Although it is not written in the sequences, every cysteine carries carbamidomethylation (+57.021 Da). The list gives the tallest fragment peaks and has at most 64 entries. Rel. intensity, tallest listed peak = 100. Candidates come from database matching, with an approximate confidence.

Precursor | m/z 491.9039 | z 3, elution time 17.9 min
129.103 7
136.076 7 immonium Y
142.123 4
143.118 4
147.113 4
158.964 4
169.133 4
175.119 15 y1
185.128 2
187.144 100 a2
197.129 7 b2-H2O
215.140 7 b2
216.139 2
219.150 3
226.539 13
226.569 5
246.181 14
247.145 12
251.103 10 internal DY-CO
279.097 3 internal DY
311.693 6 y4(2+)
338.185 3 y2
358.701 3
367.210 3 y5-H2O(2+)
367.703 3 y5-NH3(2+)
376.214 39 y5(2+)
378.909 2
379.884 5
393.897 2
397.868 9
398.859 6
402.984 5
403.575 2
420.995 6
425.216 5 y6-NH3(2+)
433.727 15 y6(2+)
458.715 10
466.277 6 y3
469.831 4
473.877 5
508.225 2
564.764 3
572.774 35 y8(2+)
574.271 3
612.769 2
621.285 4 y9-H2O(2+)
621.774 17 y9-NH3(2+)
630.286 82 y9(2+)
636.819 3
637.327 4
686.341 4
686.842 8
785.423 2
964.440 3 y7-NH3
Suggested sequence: TIDYDDERKYR (very strong)
Elemental formula: C63H96N18O23
Calculated monoisotopic mass: 1472.6896 Da
Explained intensity: 69%
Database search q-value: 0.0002
Residues whose order the peaks leave open: T1-I2, Y4-D5

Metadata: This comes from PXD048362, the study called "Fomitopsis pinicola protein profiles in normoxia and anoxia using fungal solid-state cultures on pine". Sample organism: Fomitopsis pinicola. The digesting enzyme was trypsin. Analysis was carried out on Orbitrap Exploris 480.